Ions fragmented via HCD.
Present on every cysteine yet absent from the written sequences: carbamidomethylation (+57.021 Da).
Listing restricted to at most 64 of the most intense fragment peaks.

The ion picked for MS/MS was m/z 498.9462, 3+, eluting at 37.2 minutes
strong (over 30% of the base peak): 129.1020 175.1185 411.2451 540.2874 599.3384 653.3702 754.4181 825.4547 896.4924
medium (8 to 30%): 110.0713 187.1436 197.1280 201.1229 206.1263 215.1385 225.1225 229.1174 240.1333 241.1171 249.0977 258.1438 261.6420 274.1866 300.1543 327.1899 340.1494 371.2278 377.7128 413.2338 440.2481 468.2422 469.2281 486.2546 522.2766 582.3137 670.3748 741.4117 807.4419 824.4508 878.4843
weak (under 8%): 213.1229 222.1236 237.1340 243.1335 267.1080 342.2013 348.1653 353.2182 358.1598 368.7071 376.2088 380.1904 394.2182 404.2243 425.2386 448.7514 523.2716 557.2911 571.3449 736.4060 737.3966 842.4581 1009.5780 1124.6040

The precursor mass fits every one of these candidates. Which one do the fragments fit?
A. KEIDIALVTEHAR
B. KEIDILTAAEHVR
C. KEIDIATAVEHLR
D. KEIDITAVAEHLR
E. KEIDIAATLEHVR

E; KEIDIAATLEHVR.

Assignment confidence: almost certain
Peak labels:
175.1185 → y1
274.1866 → y2
411.2451 → y3
206.1263 → y3++
540.2874 → y4
653.3702 → y5
327.1899 → y5++
754.4181 → y6
377.7128 → y6++
825.4547 → y7
413.2338 → y7++
896.4924 → y8
448.7514 → y8++
1009.5780 → y9
1124.6040 → y10
258.1438 → b2
371.2278 → b3
486.2546 → b4
599.3384 → b5
670.3748 → b6
741.4117 → b7
842.4581 → b8
394.2182 → y3-NH3
522.2766 → y4-H2O
261.6420 → y4-H2O++
736.4060 → y6-H2O
737.3966 → y6-NH3
368.7071 → y6-H2O++
807.4419 → y7-H2O
404.2243 → y7-H2O++
878.4843 → y8-H2O
240.1333 → b2-H2O
241.1171 → b2-NH3
353.2182 → b3-H2O
468.2422 → b4-H2O
469.2281 → b4-NH3
582.3137 → b5-NH3
824.4508 → b8-H2O
571.3449 → a5
187.1436 → int(TL-CO)
197.1280 → int(TL-H2O)
201.1229 → int(ID-CO)
215.1385 → int(TL)
225.1225 → int(EI-H2O)
229.1174 → int(ID)
237.1340 → int(HV)
243.1335 → int(EI)
249.0977 → int(EH-H2O)
267.1080 → int(EH)
300.1543 → int(DIA)
340.1494 → int(EID-H2O)
342.2013 → int(IDI)
358.1598 → int(EID)
380.1904 → int(LEH)
110.0713 → H immonium